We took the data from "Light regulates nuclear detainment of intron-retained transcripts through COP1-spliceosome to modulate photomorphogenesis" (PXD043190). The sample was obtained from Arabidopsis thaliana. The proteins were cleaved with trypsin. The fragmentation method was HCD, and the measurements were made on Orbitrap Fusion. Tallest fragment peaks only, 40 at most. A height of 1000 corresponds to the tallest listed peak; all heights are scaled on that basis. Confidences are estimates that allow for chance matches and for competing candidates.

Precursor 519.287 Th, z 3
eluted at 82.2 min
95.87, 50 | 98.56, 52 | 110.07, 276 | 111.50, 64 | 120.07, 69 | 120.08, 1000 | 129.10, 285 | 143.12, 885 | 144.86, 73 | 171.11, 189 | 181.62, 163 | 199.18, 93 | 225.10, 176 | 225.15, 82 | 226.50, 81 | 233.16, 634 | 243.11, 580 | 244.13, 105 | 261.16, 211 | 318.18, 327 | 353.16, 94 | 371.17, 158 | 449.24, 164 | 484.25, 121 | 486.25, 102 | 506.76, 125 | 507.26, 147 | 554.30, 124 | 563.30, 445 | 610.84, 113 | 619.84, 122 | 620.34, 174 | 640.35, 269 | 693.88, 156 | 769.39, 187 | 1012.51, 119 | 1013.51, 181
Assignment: GLFIIDKEGVIQHS
Estimated probability: 0.99
Modified residues: none | Monoisotopic mass: 1554.8406 Da | Share of listed intensity explained: 84% | Bond coverage: 10 of 13 | Precursor neutral mass: 1554.839 Da | Termini: one end was not made by the enzyme
Interpreted peaks: 243.11 = y(2) | 371.17 = y(3) | 484.25 = y(4) | 640.35 = y(6) | 769.39 = y(7) | 449.24 = y(8)^2 | 1012.51 = y(9) | 506.76 = y(9)^2 | 563.30 = y(10)^2 | 619.84 = y(11)^2 | 171.11 = b(2) | 318.18 = b(3) | 225.10 = y(2)-H2O | 353.16 = y(3)-H2O | 554.30 = y(10)-H2O^2 | 610.84 = y(11)-H2O^2 | 143.12 = a(2) | 233.16 = int(LF-CO) | 244.13 = int(DK) | 261.16 = int(LF) | 486.25 = int(IDKE) | 110.07 = imm H | 120.08 = imm F | 507.26 = y(9)^2+i | 620.34 = y(11)^2+i